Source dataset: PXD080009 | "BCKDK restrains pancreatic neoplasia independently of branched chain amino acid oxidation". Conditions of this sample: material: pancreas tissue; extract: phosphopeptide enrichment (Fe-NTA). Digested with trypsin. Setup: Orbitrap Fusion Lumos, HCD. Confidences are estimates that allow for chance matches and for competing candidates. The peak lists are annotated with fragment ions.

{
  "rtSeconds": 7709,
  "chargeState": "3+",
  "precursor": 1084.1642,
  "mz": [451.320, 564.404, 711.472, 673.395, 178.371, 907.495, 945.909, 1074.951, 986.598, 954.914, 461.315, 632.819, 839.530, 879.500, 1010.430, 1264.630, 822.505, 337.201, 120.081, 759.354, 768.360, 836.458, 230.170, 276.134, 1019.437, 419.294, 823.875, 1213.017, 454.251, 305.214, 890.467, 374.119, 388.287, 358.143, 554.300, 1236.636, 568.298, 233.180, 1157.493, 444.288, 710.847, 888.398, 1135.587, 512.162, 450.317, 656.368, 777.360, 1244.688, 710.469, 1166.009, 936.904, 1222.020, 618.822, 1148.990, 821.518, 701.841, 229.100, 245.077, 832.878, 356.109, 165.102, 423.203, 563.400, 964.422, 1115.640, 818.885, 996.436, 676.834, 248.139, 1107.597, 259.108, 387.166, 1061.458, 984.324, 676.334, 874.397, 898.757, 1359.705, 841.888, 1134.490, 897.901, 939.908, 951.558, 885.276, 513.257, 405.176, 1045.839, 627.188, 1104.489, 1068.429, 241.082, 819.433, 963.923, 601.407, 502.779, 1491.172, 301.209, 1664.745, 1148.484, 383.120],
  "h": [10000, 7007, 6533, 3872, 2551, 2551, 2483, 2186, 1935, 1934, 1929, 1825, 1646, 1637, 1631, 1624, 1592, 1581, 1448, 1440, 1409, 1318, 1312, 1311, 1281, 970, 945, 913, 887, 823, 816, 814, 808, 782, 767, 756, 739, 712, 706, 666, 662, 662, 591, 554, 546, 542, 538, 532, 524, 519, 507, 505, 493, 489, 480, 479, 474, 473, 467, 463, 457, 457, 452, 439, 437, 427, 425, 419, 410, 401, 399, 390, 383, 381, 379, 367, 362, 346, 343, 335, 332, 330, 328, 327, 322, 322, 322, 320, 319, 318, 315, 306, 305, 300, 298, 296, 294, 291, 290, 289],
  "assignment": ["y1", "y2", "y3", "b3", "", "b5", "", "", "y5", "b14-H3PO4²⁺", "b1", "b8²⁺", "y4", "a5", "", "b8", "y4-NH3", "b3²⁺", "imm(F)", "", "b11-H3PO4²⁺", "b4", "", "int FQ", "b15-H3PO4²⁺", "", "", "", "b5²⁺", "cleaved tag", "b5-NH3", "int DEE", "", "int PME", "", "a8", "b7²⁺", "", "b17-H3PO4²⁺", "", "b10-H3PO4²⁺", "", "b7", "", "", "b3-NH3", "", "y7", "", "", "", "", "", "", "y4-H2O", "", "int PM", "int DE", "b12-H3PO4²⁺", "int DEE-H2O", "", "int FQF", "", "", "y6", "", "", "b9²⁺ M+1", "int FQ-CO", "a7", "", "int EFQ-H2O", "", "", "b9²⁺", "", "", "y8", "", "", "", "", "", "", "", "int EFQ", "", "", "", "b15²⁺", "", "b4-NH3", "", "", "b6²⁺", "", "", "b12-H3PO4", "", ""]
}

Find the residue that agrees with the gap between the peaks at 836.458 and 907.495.
Spacing 71.037 -> alanine (A), residue mass 71.037.

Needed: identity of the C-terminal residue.
Lysine, written K.

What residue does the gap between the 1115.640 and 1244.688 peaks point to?
The interval measures 129.048 and matches glutamate (E), residue mass 129.043.

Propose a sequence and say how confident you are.
(+304.21)-RPDYAPMESS(+79.97)DEEDEEFQFIK(+304.21), probability 95% or (+304.21)-RPDYAPMES(+79.97)SDEEDEEFQFIK(+304.21), probability 5%
The site of the modification is ambiguous.

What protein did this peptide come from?
Microfibrillar-associated protein 1A (Mfap1a, C0HKD8), residues 44 to 64.